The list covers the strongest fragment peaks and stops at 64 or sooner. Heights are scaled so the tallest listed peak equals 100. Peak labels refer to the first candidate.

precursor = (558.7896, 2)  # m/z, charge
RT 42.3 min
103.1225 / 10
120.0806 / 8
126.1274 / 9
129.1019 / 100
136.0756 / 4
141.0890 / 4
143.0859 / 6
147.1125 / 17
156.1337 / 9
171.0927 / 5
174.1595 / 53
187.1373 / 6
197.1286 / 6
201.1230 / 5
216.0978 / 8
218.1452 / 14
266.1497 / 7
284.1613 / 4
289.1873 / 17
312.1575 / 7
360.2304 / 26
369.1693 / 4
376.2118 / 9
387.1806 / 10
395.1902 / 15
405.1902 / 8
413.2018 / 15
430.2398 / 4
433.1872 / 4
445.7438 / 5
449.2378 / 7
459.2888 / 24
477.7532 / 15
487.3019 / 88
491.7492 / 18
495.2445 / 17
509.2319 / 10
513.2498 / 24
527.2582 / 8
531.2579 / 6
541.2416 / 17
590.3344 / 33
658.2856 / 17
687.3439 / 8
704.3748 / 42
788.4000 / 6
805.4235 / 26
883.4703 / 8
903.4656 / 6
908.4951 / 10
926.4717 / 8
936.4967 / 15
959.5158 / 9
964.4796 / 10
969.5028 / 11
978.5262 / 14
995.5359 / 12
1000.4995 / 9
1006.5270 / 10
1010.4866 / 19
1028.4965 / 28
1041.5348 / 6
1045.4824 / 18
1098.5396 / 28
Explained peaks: 147.1125 is y1, 289.1873 is y3, 459.2888 is y5, 590.3344 is y6, 704.3748 is y7, 805.4235 is y8, 312.1575 is b3, 413.2018 is b4, 658.2856 is b6, 129.1019 is y1-18, 201.1230 is y2-17, 687.3439 is y7-17, 788.4000 is y8-17, 395.1902 is b4-18, 509.2319 is b5-18, 284.1613 is a3
Candidate peptides:
1. [Gln->pyro-Glu]-QSLTNMVAAAK (confidence 99%)
Modified residues: cyclisation to pyroglutamate on the N-terminus; Theoretical neutral mass: 1115.5645 Da; Mass error: +0.1 ppm; Matched intensity: 35%; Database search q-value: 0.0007; Observed mass: 1115.565 Da

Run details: Proteins were cut into peptides with trypsin.